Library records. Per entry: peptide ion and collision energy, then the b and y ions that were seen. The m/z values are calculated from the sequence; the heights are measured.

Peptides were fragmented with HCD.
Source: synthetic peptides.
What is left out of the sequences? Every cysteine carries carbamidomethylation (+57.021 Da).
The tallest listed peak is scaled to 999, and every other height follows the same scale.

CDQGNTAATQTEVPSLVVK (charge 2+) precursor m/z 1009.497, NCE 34
147.113  175 y1 / 246.181  167 y2
276.065  144 b2 / 345.250  177 y3
404.123  156 b3 / 458.334  76 y4
461.145  58 b4 / 642.419  999 y6
741.487  110 y7 / 747.273  76 b7
870.529  75 y8 / 971.577  195 y9
1099.636  86 y10 / 1200.683  264 y11
1271.721  198 y12 / 1342.758  114 y13

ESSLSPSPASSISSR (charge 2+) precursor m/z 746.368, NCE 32
175.119  159 y1 / 217.082  78 b2
262.151  34 y2 / 304.114  159 b3
349.183  63 y3 / 402.714  115 y8 2+
462.267  12 y4 / 494.757  81 y10 2+
504.230  63 b5 / 538.273  50 y11 2+
549.299  21 y5 / 636.331  79 y6
688.315  17 b7 / 707.368  36 y7
804.421  300 y8 / 856.405  5 b9
891.453  100 y9 / 943.437  5 b10
988.506  999 y10 / 1075.538  355 y11
1143.553  18 b12 / 1188.622  39 y12
1275.654  11 y13

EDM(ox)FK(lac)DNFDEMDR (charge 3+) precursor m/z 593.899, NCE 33
175.119  999 y1 / 245.077  139 b2
392.112  158 b3 / 739.297  284 b5

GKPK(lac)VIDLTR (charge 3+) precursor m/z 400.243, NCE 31
175.119  342 y1 / 186.124  189 b2
242.150  108 b4 2+ / 276.167  213 y2
291.684  67 b5 2+ / 309.184  26 y5 2+
389.251  268 y3 / 458.777  11 y7 2+
504.278  999 y4 / 507.303  65 y8 2+
571.351  33 y9 2+ / 582.361  549 b5
617.362  193 y5 / 695.445  12 b6
716.430  63 y6 / 810.472  12 b7
916.546  21 y7

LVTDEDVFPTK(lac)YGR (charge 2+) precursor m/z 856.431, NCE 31
175.119  75 y1 / 213.160  461 b2
232.140  137 y2 / 314.207  84 b3
395.204  161 y3 / 429.234  78 b4
470.748  10 y7 2+ / 520.282  2 y8 2+
558.277  51 b5 / 595.320  72 y4
642.317  15 y10 2+ / 673.304  168 b6
696.367  15 y5 / 769.375  16 b13 2+
772.372  29 b7 / 793.420  999 y6
919.441  13 b8 / 940.489  700 y7
1039.557  268 y8 / 1117.541  7 b10
1154.584  201 y9 / 1283.627  133 y10
1398.654  123 y11 / 1480.721  20 b12
1499.701  163 y12 / 1537.742  3 b13
1598.770  8 y13

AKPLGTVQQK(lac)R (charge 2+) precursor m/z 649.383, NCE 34
175.119  121 y1 / 200.139  160 b2
375.235  45 y2 / 501.291  55 y8 2+
503.294  58 y3 / 549.817  799 y9 2+
613.864  74 y10 2+ / 631.352  200 y4
730.421  129 y5 / 831.468  138 y6
888.490  829 y7 / 1001.574  270 y8
1098.627  999 y9

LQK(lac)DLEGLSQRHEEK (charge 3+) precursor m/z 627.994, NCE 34
147.113  185 y1 / 242.150  324 b2
276.155  117 y2 / 405.198  29 y3
442.266  88 b3 / 457.228  88 y7 2+
542.281  193 y9 2+ / 606.802  275 y10 2+
663.344  324 y11 2+ / 698.358  62 y5
720.857  472 y12 2+ / 799.420  59 b6
803.913  37 b13 2+ / 820.916  999 y13 2+
826.417  96 y6 / 884.945  181 y14 2+
913.449  228 y7 / 1026.533  85 y8
1083.554  306 y9 / 1212.597  115 y10
1325.681  44 y11 / 1440.708  58 y12

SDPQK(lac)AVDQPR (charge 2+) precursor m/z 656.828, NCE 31
175.119  325 y1 / 203.066  63 b2
272.172  230 y2 / 300.119  9 b3
400.230  269 y3 / 428.178  32 b4
443.243  24 y7 2+ / 507.272  70 y8 2+
515.257  185 y4 / 555.799  999 y9 2+
614.326  530 y5 / 628.294  110 b5
685.363  507 y6 / 699.331  32 b6
798.399  22 b7 / 885.479  380 y7
913.426  8 b8 / 1013.537  70 y8
1110.590  80 y9

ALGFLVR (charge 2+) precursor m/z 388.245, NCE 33
175.119  351 y1 / 185.128  122 b2
242.150  34 b3 / 274.187  51 y2
387.271  121 y3 / 534.340  118 y4
591.361  999 y5 / 704.445  53 y6

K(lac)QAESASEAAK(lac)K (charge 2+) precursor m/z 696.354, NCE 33
147.113  100 y1 / 329.182  603 b2
347.229  284 y2 / 400.219  278 b3
418.266  169 y3 / 489.303  173 y4
529.262  65 b4 / 618.346  68 y5
687.331  47 b6 / 705.378  197 y6
776.415  149 y7 / 863.447  374 y8
992.490  262 y9 / 1063.527  999 y10
1191.585  97 y11 / 1245.596  25 b11

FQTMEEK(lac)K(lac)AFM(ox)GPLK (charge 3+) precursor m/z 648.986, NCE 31
147.113  821 y1 / 260.197  79 y2
276.134  728 b2 / 281.157  24 y5 2+
354.691  46 y6 2+ / 357.250  122 y3
377.182  152 b3 / 414.271  361 y4
490.268  93 y8 2+ / 561.307  268 y5
590.326  61 y9 2+ / 637.265  27 b5
654.847  42 y10 2+ / 708.375  542 y6
766.308  102 b6 / 779.412  999 y7
966.424  39 b7 / 979.528  494 y8
1308.687  38 y10